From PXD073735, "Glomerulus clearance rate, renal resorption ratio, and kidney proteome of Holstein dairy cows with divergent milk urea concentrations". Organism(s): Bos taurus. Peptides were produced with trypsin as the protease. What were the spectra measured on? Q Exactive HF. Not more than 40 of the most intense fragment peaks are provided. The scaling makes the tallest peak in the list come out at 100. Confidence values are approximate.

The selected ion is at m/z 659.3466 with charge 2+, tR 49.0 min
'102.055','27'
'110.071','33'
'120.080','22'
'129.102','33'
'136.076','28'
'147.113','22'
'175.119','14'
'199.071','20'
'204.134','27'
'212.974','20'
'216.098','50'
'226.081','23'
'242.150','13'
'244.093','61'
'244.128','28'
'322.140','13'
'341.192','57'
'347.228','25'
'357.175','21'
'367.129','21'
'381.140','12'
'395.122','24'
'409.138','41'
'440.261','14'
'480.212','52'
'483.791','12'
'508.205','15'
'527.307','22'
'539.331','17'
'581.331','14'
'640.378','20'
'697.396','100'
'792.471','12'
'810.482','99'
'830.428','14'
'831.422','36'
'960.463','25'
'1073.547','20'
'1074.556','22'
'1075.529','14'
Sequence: LC(+47.98)SGVLGTVVHGK
P(correct): 0.90
Monoisotopic mass: 1316.6758 Da
Matched intensity: 56%
Bonds covered: 11 of 12
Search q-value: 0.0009
From protein: Mitochondrial carrier homolog 2 (MTCH2, Q9N285)
Neutral mass: 1316.679 Da
Peak labels: 110.071 imm(H), 129.102 y1-H2O, 147.113 y1, 204.134 y2, 244.128 int SGV, 341.192 y3, 381.140 a4, 395.122 int C(+47.98)SGV, 409.138 b4, 440.261 y4, 480.212 a5, 483.791 y10++, 508.205 b5, 527.307 y11++, 539.331 y5, 640.378 y6, 697.396 y7, 792.471 y8-H2O, 810.482 y8